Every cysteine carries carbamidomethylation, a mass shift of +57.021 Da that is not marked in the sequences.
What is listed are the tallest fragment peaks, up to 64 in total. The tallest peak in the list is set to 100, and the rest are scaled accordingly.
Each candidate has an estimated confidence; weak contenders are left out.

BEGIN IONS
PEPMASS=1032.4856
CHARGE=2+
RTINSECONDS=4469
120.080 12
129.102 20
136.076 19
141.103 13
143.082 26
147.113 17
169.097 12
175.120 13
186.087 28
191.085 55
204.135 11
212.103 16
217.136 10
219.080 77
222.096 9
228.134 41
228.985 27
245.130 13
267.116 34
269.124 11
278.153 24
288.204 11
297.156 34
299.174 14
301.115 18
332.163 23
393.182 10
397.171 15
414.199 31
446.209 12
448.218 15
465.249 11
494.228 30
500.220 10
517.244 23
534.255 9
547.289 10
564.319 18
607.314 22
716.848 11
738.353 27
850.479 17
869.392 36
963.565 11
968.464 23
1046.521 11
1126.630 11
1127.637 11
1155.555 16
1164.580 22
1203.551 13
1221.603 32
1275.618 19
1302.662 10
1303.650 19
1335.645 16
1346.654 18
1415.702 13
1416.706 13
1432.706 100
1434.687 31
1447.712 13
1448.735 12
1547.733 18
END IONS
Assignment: SMLNADPNGPVVMMITDMK 99%
Modifications: none; Formula: C86H146N22O28S4; Calculated mass: 2062.9560 Da; Cleavages seen: 16 of 18; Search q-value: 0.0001; Precursor neutral mass: 2062.957 Da; Residues the ladder does not order: S1-M2, P10-V11
Ions assigned: y1-18 = 129.102 | y1 = 147.113 | internal-NA = 186.087 | a2 = 191.085 | internal-PN = 212.103 | internal-ML-28 = 217.136 | b2 = 219.080 | internal-LN = 228.134 | internal-ML = 245.130 | internal-PNG = 269.124 | y2 = 278.153 | internal-LNA = 299.174 | internal-NAD = 301.115 | b3 = 332.163 | y3 = 393.182 | internal-LNAD = 414.199 | b4 = 446.209 | internal-PNGPV = 465.249 | y4 = 494.228 | b5-17 = 500.220 | b5 = 517.244 | y5 = 607.314 | y13^2 = 716.848 | y6 = 738.353 | y7 = 869.392 | y8 = 968.464 | y10 = 1164.580 | y11 = 1221.603 | y12 = 1335.645 | y13 = 1432.706 | y14 = 1547.733

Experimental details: Sample conditions: organism: Metallosphaera javensis; material: whole cells; treatment: none (host monoculture). Digestion enzyme: trypsin. Recorded with HCD fragmentation (instrument: Orbitrap Exploris 480).